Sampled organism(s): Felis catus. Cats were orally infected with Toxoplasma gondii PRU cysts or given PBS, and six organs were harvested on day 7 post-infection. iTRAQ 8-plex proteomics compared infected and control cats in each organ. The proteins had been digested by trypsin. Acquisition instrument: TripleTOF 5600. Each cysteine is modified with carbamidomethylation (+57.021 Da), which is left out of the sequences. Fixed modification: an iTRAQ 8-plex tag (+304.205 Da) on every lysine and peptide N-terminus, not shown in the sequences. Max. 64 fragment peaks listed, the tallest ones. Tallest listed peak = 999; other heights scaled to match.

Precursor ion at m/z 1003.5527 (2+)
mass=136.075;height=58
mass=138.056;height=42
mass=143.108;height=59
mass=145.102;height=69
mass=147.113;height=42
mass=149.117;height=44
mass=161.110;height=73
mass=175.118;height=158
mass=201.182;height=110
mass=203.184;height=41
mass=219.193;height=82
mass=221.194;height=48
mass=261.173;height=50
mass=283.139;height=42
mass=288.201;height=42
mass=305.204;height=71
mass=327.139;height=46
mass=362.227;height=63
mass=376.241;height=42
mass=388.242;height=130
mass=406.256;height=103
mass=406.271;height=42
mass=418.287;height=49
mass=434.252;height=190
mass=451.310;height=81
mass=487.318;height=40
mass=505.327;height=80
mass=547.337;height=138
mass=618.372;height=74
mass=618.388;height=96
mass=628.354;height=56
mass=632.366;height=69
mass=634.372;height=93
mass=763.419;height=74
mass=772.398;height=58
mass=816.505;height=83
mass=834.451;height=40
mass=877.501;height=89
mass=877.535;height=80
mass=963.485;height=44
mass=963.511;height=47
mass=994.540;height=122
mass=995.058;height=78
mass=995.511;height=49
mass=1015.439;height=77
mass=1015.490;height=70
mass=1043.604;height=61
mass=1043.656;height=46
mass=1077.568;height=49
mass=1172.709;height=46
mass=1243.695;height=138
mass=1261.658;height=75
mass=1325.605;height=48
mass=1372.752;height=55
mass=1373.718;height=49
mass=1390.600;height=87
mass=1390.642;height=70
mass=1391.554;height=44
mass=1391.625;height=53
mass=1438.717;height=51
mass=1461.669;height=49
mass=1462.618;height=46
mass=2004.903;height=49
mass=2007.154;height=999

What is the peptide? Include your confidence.
TVEEAENIAITSGVIR 99%

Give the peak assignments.
175.118: y1, 1243.695: y12, 994.540: p-H2O(2+), 406.256: b1, 634.372: b3, 816.505: y8, 505.327: b2, 995.058: p-NH3(2+), 1261.658: b9, 763.419: b4, 632.366: y6, 1043.604: y10, 1372.752: y13, 963.485: b6, 288.201: y2, 487.318: b2-H2O, 834.451: b5

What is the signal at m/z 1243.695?
The peak at m/z 1243.695 belongs to y12, i.e. the last 12 residues (AENIAITSGVIR), charge 1+.

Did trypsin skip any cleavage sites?
No, none.

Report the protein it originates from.
Gamma-synuclein (SNCG, A0ABI7WMK5), residues 81 to 96.